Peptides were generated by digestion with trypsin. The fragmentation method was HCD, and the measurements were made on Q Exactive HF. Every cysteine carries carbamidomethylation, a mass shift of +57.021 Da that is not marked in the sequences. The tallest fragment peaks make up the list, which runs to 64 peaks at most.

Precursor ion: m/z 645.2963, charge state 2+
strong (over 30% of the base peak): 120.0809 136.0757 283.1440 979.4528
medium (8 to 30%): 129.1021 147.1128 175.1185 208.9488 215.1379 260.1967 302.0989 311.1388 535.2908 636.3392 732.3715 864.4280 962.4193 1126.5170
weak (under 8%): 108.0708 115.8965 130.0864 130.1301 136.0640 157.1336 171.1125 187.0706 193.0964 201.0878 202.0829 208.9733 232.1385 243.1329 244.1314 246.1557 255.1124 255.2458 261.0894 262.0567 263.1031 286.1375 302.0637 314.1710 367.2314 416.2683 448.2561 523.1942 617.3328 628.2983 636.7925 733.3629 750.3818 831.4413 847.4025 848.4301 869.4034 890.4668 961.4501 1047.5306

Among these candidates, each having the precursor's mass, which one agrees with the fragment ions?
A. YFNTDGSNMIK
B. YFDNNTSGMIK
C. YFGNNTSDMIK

Answer: B (YFDNNTSGMIK). The b and y ion matches total 5 for A, 10 for B and 5 for C.

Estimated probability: 0.99
Matched peaks: 120.0809 immonium F | 129.1021 y1-H2O | 130.0864 y1-NH3 | 136.0757 immonium Y | 147.1128 y1 | 260.1967 y2 | 263.1031 internal-FD | 283.1440 a2 | 311.1388 b2 | 448.2561 y4 | 535.2908 y5 | 636.3392 y6 | 732.3715 y7-H2O | 750.3818 y7 | 847.4025 y8-NH3 | 864.4280 y8 | 962.4193 y9-NH3 | 979.4528 y9 | 1126.5170 y10